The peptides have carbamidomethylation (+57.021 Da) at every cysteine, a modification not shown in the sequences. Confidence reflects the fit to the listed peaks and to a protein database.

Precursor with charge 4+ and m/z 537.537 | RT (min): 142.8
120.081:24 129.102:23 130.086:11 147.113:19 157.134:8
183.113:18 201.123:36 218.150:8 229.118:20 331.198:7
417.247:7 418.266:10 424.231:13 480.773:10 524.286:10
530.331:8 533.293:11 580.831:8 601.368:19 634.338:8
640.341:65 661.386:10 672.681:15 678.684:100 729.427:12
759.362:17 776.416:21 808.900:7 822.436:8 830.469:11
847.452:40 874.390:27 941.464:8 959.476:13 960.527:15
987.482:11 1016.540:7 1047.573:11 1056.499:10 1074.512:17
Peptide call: LDSTRLEGDLSLADKDVTAK, confident, 99%
Molecular formula: C90H155N25O35; Calculated monoisotopic mass: 2146.1117 Da; Intensity explained: 67%; Cleavages seen: 12 of 19; Source protein: Protein AHNAK2 (AHNAK2, Q8IVF2)
Peak assignments: y1-H2O+ 129.10, y1-NH3+ 130.09, y1+ 147.11, a2+ 201.12, y2+ 218.15, b2+ 229.12, y6++ 331.20, y4+ 418.27, y8++ 424.23, y9++ 480.77, y10++ 524.29, y5+ 533.29, y11++ 580.83, y18+++ 640.34, y6+ 661.39, y19+++ 678.68, y7+ 776.42, y8+ 847.45, a9+ 959.48, y9+ 960.53, b9+ 987.48, y10+ 1047.57

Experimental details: Source species: Homo sapiens. Recorded for this sample: strain: HCC1143; material: cells; extract: HLA class I bound peptides (immunoprecipitation); method: Q Exactive. MS2 fragmentation method: HCD.